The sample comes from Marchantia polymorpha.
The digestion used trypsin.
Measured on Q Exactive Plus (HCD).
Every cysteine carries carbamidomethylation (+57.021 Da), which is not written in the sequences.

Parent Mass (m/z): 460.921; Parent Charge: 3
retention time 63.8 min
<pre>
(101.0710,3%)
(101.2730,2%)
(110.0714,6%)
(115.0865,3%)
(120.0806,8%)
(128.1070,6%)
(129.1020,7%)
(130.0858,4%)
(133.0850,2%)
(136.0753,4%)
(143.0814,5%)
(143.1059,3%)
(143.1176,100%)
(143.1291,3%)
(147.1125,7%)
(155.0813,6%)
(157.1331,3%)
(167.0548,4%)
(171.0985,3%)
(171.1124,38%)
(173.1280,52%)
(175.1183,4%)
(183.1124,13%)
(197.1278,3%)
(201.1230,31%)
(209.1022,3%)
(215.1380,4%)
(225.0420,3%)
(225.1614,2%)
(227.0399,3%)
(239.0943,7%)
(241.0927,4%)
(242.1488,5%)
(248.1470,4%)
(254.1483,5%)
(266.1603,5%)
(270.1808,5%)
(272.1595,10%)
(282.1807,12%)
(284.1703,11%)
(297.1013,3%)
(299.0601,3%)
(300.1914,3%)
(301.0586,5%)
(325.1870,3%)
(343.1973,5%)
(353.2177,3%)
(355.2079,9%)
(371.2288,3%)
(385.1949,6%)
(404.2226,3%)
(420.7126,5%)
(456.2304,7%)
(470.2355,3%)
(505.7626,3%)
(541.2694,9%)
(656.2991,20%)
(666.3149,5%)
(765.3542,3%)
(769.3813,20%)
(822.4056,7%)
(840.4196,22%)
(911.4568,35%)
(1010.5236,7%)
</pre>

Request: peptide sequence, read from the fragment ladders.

A neutral mass of 1379.741 Da follows from the precursor at m/z 460.921 with charge 3+.

The y ions, taken from the C-terminus, build up from water plus a proton (19.018):
y1 147.1125: +128.0947 = K
y2 284.1703: +137.0578 = H
y3 355.2079: +71.0376 = A
y4 470.2355: +115.0276 = D
y5 541.2694: +71.0339 = A
y6 656.2991: +115.0297 = D
y7 769.3813: +113.0822 = L/I
y8 840.4196: +71.0383 = A
y9 911.4568: +71.0372 = A
y10 1010.5236: +99.0668 = V
Last y ion to whole peptide (MH+): 370.22 = a gap, not read here

b series, read from the N-terminus, beginning at a proton (1.007):
b2 171.1124: +170.1051 = possibly A + V, or G + L/I
b3 270.1808: +99.0684 = V
b4 371.2288: +101.0480 = T

Sequence with mass gaps: [gap 170.1051]VTVAALDADAHK. L is written for L/I.

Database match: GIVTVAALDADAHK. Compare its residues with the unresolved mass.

The gap of 170.1051 is GI, calculated 170.106.
Whole peptide: calculated 1379.741 Da, measured 1379.741.

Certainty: 99%
Fragment assignments:
147.1125 y1
284.1703 y2
355.2079 y3
470.2355 y4
541.2694 y5
656.2991 y6
769.3813 y7
385.1949 y7²⁺
840.4196 y8
420.7126 y8²⁺
911.4568 y9
456.2304 y9²⁺
1010.5236 y10
505.7626 y10²⁺
171.1124 b2
270.1808 b3
371.2288 b4
129.1020 y1-H2O
130.0858 y1-NH3
266.1603 y2-H2O
822.4056 y8-H2O
353.2177 b4-H2O
143.1176 a2
115.0865 int. AA-CO
143.0814 int. AA
173.1280 int. VT-CO
183.1124 int. VT-H2O
201.1230 int. VT
209.1022 int. AH
242.1488 int. VAA
254.1483 int. TVA-H2O
272.1595 int. TVA
282.1807 int. VTV-H2O
300.1914 int. VTV
343.1973 int. TVAA
110.0714 imm H